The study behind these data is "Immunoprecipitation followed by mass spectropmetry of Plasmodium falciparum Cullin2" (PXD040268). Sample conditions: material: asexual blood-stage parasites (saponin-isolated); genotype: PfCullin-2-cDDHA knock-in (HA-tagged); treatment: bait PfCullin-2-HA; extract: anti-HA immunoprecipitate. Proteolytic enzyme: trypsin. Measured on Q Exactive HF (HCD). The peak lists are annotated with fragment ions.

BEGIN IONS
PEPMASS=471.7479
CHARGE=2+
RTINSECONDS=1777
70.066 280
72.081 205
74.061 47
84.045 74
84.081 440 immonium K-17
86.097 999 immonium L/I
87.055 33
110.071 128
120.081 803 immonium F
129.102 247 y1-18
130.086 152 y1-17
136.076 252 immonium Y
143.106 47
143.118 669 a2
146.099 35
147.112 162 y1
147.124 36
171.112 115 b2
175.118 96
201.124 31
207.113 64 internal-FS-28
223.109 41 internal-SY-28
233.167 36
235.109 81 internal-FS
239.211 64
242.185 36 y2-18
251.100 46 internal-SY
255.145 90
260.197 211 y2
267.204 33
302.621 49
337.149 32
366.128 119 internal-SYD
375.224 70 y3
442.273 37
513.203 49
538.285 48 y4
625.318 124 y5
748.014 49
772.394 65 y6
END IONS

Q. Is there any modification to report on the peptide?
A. The answer is no.

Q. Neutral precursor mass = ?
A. Result 941.481 Da; calc: (m/z − 1.00728) × 2.

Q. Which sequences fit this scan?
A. GLFSYDLK - 99%

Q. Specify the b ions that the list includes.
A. b2.

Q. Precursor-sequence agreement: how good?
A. Computed m/z 471.7502, giving -4.9 ppm error.

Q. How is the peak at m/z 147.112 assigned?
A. The peak at m/z 147.112 is y1: the last residue (K), charge 1+.

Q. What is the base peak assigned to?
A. m/z 86.097 is due to immonium L/I, that is, the immonium ion of leucine or isoleucine.